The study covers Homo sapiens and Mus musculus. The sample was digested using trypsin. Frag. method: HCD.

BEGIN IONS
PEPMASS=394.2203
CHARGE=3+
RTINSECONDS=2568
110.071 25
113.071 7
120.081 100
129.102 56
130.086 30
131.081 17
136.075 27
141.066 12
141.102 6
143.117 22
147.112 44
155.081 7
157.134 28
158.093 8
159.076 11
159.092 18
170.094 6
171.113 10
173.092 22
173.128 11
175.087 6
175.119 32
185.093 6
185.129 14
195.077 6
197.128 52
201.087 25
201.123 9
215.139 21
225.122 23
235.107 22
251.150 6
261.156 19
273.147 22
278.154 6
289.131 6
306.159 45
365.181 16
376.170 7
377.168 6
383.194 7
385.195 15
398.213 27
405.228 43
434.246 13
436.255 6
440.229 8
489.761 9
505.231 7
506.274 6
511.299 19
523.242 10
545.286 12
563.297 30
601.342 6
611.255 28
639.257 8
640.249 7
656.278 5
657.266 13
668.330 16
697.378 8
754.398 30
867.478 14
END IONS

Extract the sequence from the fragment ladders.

Precursor m/z = 394.2203, charge = 3+, neutral mass = 1179.639 Da.

The y-ion series, read from the C-terminus, with a start of 19.018 (water plus a proton):
y1 147.112: +128.094 = K
y2 261.156: +114.044 = N
y3 398.213: +137.057 = H
y4 511.299: +113.086 = L/I
y5 697.378: +186.079 = W
y6 754.398: +57.020 = G
y7 867.478: +113.080 = L/I
What remains between the final y ion and the whole peptide (MH+)? 313.17 = unidentified residues

From these steps alone: (313.17 Da)LGWLHNK. Mass does not tell L from I, so L stands for either.

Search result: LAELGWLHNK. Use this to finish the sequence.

313.17 Da is LAE, whose residues add up to 313.164.
Its calculated mass is 1179.640 Da, and the precursor gives 1179.639.

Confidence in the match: 0.99
Fragment assignments: 147.112 = y1, 261.156 = y2, 131.081 = y2²⁺, 398.213 = y3, 511.299 = y4, 697.378 = y5, 754.398 = y6, 867.478 = y7, 434.246 = y7²⁺, 185.129 = b2, 129.102 = y1-H2O, 130.086 = y1-NH3, 489.761 = y8-H2O²⁺, 157.134 = a2, 110.071 = immonium H, 159.092 = immonium W